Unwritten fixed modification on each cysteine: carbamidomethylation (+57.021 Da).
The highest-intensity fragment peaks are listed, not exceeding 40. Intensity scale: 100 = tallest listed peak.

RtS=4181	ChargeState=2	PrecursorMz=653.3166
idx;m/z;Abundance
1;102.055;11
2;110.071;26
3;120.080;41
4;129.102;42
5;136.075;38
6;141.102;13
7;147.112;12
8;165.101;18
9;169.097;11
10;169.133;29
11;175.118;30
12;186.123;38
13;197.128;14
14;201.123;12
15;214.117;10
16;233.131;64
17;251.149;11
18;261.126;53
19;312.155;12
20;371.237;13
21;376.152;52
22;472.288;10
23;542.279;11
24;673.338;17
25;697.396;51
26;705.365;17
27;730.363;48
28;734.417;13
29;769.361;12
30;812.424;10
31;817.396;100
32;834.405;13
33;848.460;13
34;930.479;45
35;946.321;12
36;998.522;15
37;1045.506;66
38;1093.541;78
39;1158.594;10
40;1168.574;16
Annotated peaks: y1 +R at 175.118, y5 at 673.338, y6 +G at 730.363, y7 +S at 817.396, y8 +I at 930.479, y9 +D at 1045.506, y10 +L at 1158.594, b2 +M[+15.9949]L at 261.126, b3 +D at 376.152, b2-64 at 197.128, b3-64 at 312.155, a2 at 233.131, internal-IS at 201.123
Candidates: {"M[+15.9949]LDISGPCIQR": 0.99}
Modified residues: oxidation on M1
Formula: C53H92N16O18S2
Theoretical neutral mass: 1304.6217 Da
Mass error: -2.3 ppm
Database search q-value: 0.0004
Protein match: Uncharacterized protein (MEDL_47722, A0A8S3TN38)
Residues: 298-308
Species: Mytilus edulis
Measured neutral mass: 1304.619 Da
Residues whose order the peaks leave open: P7-Q10

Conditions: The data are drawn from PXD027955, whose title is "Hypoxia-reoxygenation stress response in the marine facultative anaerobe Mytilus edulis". Sample organism: Mytilus edulis. Proteolytic enzyme: trypsin. Instrument for these spectra: Q Exactive.